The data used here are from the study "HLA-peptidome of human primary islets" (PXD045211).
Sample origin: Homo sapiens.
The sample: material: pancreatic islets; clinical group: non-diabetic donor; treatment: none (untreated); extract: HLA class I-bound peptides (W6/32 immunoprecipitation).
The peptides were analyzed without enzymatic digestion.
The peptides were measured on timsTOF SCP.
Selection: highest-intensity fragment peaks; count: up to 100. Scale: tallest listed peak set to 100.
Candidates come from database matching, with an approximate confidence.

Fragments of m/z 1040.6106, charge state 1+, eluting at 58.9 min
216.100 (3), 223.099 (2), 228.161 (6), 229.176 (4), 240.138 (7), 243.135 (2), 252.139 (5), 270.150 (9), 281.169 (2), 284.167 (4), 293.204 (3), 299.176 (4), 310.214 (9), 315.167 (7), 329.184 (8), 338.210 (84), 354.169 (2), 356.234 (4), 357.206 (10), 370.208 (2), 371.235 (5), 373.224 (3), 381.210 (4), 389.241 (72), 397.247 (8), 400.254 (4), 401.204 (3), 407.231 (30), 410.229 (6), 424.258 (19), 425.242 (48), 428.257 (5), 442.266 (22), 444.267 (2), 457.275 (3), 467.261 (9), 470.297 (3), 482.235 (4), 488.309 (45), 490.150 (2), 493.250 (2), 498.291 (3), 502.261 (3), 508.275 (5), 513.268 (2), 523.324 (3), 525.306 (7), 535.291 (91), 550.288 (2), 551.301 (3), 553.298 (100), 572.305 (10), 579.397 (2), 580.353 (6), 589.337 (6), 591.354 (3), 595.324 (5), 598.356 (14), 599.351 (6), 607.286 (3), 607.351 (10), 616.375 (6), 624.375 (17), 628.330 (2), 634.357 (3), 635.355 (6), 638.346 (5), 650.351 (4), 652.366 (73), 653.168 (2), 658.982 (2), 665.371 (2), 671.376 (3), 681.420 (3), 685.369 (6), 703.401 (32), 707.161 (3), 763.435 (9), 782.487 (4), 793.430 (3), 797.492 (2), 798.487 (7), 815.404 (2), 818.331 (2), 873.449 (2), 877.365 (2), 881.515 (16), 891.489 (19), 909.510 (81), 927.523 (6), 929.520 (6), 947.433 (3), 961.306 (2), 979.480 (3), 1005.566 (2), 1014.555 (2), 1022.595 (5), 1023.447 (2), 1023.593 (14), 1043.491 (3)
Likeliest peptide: [Gln->pyro-Glu]-QLLSQVKEL [99%]
PTMs: cyclisation to pyroglutamate on the N-terminus; Chemical formula: C47H81N11O15; Calculated monoisotopic mass: 1039.5914 Da; Bond coverage: 5 of 8; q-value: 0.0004; Source protein: Golgin subfamily B member 1 (GOLGB1, Q14789); Neutral mass: 1039.603 Da; Order not fixed by the main ion series: Q1-L3, K7-E8
Ion assignments: 216.100 is int(SQ), 243.135 is y2-H2O, 310.214 is a3, 315.167 is int(SQV), 329.184 is int(LSQ), 338.210 is b3, 356.234 is int(QVK), 371.235 is y3-H2O, 389.241 is y3, 397.247 is a4, 407.231 is b4-H2O, 425.242 is b4, 428.257 is int(LSQV), 442.266 is int(LLSQ), 470.297 is y4-H2O, 488.309 is y4, 525.306 is a5, 535.291 is b5-H2O, 553.298 is b5, 598.356 is y5-H2O, 599.351 is y5-NH3, 616.375 is y5, 624.375 is a6, 634.357 is b6-H2O, 652.366 is b6, 703.401 is y6, 763.435 is b7-NH3, 798.487 is y7-H2O, 881.515 is a8, 891.489 is b8-H2O, 909.510 is b8, 1022.595 is precursor-H2O, 1023.593 is precursor-NH3